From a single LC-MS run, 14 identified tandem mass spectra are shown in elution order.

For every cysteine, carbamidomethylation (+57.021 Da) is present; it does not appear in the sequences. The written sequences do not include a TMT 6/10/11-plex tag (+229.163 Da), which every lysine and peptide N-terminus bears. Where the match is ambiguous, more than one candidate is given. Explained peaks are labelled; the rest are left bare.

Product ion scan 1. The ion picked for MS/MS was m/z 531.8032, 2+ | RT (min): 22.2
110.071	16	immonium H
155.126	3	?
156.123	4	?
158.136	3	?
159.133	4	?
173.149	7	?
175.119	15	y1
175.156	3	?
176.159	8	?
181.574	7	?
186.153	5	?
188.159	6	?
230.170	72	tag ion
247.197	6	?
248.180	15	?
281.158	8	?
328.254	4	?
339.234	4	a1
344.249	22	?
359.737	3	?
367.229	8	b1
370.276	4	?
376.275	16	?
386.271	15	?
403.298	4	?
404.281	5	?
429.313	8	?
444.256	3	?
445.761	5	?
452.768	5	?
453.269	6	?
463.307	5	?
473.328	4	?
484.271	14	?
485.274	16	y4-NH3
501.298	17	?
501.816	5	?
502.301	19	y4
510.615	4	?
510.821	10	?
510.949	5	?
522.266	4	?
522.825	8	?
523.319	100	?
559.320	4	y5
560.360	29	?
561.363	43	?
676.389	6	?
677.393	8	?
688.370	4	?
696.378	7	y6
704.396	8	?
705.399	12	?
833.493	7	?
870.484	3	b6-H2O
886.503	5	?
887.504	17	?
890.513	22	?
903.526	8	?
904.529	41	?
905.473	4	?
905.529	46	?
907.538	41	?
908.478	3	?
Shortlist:
  HHGLVDR (fairly confident)

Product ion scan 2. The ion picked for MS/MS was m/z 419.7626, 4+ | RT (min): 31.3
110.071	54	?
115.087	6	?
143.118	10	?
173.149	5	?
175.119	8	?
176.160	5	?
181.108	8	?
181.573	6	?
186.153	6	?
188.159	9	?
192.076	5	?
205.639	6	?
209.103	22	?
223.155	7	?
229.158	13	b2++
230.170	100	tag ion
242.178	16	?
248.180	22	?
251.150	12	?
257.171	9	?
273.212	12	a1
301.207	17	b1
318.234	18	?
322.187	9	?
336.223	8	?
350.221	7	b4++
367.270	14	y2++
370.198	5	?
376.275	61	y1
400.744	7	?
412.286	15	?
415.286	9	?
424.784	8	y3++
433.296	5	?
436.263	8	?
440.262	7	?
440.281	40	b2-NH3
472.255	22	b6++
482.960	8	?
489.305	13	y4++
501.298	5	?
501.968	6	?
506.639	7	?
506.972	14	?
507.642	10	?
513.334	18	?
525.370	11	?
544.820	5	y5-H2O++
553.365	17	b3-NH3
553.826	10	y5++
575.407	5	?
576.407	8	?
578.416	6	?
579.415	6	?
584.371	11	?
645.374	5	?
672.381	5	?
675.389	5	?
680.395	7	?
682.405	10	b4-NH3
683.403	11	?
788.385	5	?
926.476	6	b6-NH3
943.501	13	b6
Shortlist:
  ARIEEDKK (confident)

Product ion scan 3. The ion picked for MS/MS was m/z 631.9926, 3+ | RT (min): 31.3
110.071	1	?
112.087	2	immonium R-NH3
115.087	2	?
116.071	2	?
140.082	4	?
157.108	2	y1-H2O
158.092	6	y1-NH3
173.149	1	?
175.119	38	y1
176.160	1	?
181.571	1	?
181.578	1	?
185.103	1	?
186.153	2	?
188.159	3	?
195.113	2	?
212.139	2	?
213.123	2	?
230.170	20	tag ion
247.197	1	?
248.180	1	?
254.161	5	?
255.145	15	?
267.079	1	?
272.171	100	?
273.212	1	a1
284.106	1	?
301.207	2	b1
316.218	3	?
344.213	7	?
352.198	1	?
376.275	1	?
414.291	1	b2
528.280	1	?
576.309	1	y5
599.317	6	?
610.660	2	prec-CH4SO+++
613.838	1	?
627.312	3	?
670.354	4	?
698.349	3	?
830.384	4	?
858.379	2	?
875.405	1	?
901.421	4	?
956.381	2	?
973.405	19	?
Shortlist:
  ALSRQEM(ox)QEVQSSR (fairly confident)

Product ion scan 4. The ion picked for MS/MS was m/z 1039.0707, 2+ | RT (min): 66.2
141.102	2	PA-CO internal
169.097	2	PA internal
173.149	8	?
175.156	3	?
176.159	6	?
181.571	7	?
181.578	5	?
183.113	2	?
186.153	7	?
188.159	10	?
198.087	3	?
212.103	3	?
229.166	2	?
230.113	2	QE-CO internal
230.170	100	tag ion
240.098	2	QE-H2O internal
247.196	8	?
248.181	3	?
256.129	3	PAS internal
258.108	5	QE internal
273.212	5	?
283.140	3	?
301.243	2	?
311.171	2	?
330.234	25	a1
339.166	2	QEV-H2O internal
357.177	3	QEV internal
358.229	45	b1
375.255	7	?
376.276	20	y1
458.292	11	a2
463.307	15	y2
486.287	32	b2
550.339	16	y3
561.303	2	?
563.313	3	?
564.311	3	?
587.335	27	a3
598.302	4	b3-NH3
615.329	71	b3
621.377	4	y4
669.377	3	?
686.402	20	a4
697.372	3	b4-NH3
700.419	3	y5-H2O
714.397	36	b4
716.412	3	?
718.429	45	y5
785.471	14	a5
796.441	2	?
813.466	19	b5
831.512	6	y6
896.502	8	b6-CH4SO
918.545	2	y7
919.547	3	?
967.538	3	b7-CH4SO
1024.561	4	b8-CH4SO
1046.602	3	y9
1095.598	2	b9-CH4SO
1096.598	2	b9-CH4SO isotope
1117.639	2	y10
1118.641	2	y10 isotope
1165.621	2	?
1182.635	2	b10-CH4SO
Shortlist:
  QQEVVM(ox)AGASLPASSK (confident)

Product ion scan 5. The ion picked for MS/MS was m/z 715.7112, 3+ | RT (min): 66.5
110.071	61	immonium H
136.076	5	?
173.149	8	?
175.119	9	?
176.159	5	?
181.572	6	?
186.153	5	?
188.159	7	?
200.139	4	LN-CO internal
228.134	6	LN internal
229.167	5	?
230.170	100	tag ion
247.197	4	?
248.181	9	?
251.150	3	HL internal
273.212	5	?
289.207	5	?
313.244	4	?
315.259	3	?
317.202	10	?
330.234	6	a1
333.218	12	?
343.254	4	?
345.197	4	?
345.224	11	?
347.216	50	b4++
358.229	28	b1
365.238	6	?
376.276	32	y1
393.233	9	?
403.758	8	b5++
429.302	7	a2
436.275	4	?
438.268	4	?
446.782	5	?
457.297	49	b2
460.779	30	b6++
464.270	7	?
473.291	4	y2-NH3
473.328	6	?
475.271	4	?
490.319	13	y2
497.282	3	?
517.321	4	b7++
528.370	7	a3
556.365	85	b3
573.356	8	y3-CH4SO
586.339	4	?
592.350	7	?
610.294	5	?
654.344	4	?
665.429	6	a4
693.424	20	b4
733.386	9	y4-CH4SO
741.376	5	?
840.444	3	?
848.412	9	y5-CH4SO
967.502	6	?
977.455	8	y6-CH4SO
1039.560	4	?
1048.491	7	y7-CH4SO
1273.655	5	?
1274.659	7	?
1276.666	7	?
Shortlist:
  QVVHLNLAEDCM(ox)NK (confident)

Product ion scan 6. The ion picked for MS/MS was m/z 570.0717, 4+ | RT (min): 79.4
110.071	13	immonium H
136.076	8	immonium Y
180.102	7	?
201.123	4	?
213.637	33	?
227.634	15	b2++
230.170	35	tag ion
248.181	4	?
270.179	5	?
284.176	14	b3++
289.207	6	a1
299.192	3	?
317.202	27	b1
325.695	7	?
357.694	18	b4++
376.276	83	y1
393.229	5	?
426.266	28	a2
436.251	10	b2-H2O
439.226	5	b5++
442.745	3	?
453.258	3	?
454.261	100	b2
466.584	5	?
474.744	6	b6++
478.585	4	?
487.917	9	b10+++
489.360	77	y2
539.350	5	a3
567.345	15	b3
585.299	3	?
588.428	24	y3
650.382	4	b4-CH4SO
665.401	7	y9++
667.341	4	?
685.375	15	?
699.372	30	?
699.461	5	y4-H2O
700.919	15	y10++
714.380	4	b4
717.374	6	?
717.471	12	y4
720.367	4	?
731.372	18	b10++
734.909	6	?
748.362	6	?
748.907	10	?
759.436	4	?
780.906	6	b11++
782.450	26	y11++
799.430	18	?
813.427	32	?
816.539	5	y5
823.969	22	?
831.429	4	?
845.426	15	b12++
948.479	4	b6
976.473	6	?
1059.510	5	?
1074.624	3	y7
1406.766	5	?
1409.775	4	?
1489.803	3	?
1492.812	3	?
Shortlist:
  SHLM(ox)YAVREEVEVLK (confident)

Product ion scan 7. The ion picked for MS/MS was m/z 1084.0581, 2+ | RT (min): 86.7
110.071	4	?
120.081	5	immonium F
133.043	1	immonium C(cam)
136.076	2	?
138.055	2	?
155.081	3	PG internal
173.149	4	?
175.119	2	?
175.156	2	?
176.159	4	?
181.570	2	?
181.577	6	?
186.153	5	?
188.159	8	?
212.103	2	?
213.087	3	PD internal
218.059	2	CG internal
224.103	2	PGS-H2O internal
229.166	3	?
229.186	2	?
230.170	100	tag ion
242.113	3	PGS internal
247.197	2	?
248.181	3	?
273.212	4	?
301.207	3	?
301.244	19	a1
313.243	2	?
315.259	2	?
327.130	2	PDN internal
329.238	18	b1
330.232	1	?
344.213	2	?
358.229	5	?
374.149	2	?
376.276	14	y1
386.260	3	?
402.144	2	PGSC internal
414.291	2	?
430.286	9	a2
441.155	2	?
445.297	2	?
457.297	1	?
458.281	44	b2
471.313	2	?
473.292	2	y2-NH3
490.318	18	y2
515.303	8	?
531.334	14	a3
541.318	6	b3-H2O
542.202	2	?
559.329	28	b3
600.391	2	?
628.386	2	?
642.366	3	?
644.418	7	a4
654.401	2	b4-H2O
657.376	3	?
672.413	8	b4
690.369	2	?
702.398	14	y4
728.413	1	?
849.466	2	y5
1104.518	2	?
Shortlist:
  VETLPGSCGTSFPDNK (confident)

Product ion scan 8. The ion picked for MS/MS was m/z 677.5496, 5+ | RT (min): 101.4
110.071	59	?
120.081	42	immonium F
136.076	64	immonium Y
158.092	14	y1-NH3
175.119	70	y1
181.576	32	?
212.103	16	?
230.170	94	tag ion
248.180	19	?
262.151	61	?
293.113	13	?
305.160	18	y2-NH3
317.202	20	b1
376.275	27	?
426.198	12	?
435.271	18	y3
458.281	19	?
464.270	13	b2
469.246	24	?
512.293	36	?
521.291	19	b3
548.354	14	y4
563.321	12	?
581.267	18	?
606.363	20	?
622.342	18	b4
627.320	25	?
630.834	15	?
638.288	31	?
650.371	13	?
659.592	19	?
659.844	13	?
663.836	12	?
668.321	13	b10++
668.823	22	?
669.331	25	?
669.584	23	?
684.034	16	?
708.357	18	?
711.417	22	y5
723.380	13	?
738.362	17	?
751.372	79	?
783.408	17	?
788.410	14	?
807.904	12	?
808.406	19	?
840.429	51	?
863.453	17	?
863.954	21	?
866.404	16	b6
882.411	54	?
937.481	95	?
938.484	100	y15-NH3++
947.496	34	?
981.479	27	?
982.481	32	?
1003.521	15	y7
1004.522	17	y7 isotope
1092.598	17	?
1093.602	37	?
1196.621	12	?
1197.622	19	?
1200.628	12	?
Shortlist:
  SFGTEDRPTDRPAPPREEIYEYIIFR (fairly confident)

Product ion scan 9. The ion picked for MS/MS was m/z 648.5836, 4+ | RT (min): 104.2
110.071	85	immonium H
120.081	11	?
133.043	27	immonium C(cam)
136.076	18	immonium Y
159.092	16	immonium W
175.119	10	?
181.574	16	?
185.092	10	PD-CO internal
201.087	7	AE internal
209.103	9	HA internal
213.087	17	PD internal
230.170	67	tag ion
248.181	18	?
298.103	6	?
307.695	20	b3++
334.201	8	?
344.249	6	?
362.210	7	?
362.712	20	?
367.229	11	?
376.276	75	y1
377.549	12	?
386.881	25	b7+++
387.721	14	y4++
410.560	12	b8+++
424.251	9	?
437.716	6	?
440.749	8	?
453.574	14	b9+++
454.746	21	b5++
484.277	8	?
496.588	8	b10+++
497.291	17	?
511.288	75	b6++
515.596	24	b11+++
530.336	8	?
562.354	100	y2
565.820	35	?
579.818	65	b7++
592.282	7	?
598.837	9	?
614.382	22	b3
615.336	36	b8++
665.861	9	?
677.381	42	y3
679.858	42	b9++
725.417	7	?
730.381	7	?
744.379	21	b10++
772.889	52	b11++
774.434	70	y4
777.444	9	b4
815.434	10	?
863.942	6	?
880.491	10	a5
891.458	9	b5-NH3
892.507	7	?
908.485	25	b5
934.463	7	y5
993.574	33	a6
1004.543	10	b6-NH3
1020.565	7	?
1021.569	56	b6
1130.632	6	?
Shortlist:
  RIDYMLHAEEGLCPDWK (confident)

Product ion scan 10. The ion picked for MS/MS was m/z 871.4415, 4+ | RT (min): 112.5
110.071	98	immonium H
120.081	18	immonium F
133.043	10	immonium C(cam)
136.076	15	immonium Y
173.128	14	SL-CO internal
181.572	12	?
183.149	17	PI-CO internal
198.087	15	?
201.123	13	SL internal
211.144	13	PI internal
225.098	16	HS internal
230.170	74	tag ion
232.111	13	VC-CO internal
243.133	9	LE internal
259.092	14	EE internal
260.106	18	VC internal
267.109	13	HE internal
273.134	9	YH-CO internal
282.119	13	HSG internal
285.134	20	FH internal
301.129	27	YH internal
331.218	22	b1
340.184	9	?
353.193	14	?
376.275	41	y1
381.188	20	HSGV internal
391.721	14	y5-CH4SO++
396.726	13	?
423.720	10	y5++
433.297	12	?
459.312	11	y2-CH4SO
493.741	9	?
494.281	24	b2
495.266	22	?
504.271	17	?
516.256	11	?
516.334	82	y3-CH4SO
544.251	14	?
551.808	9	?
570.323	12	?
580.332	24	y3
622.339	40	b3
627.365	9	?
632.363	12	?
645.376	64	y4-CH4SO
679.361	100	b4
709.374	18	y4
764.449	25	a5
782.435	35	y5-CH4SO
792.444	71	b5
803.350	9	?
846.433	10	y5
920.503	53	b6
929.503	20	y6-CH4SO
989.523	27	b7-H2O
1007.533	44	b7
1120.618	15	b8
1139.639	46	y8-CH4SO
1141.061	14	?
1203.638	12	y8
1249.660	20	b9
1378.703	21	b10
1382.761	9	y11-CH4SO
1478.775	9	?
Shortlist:
  TYQGLQSLEEVCVYHSGVPIFHEGM(ox)K (confident)

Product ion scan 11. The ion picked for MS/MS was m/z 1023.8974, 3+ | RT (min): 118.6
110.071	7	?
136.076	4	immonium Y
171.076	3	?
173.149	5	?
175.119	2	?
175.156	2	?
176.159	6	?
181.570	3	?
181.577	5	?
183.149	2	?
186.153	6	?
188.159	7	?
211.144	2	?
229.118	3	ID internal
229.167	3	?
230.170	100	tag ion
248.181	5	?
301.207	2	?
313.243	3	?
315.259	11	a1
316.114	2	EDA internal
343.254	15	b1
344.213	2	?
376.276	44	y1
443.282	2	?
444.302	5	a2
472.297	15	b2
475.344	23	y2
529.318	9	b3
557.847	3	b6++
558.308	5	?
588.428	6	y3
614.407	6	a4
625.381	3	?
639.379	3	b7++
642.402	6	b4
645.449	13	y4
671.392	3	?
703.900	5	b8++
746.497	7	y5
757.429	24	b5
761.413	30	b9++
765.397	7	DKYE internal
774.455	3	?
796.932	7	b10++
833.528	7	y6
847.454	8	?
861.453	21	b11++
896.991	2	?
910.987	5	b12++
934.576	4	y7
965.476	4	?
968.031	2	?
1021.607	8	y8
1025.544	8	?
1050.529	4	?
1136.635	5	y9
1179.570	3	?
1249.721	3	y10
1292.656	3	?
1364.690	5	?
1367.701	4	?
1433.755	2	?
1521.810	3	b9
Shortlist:
  LEGIDKYEDAEVLDSTSTGIVK (confident)

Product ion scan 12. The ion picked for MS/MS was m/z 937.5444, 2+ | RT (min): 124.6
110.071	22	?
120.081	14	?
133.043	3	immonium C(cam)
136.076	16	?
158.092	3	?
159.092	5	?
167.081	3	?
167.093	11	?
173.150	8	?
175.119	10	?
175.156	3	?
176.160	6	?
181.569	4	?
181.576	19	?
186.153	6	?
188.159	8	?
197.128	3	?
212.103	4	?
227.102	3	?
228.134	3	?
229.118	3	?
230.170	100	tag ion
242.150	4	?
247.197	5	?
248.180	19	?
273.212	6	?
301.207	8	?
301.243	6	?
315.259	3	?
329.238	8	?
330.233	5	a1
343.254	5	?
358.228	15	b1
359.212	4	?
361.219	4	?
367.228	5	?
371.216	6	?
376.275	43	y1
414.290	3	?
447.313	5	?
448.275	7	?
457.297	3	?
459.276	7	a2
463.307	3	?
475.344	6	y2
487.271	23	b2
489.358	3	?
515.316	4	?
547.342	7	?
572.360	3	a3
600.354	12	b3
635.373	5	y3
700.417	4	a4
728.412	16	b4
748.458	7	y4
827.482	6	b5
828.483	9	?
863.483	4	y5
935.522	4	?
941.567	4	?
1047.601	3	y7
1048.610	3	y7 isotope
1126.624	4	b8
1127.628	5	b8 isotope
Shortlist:
  QELQVIADLCVK (confident)

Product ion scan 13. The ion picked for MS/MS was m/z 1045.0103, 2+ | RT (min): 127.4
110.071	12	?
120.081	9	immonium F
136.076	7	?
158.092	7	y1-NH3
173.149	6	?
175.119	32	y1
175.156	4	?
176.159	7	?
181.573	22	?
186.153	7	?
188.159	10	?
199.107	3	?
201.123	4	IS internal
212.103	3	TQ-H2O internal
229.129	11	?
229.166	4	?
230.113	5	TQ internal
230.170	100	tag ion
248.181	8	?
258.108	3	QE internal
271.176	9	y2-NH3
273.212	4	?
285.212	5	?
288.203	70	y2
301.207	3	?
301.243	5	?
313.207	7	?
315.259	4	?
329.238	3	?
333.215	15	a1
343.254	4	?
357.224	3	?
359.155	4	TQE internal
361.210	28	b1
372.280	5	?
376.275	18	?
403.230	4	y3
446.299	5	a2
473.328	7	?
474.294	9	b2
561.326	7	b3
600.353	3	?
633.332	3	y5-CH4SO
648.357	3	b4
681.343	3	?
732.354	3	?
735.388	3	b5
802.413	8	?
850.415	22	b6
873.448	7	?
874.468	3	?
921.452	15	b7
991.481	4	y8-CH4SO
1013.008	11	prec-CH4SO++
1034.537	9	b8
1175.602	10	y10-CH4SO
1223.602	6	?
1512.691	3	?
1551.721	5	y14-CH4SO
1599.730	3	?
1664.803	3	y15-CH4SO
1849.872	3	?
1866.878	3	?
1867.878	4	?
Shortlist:
  MISSSDAITQEFM(ox)DLR (confident)

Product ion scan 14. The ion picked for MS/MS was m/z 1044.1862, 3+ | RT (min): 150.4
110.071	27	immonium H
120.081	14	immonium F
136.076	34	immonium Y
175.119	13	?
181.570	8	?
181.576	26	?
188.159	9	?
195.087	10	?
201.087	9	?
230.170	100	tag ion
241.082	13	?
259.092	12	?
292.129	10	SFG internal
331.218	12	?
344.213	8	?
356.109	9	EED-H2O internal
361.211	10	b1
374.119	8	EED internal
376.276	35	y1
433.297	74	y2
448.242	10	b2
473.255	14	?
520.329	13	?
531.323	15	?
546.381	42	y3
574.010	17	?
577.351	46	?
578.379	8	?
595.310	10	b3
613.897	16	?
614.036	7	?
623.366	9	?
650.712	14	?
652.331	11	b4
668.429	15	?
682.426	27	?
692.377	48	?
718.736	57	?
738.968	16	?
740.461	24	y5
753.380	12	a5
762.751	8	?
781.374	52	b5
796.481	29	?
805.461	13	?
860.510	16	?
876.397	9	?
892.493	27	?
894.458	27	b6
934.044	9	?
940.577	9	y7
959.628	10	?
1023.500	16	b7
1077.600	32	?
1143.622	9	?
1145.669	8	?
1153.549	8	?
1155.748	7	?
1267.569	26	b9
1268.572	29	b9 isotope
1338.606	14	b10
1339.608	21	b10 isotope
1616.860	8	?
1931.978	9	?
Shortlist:
  MSFGEIEEDAYQEDLGFSLGHLGK (confident)

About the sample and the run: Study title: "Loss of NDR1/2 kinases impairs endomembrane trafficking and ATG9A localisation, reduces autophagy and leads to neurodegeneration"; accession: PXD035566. The sample analysed here came from Mus musculus. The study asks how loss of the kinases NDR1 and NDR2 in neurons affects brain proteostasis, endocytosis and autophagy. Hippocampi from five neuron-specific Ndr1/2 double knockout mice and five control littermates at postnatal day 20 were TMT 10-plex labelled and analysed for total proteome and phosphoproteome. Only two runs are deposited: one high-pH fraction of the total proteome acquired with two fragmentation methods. Digestion protease: trypsin. Spectra were recorded on Orbitrap Eclipse using HCD fragmentation.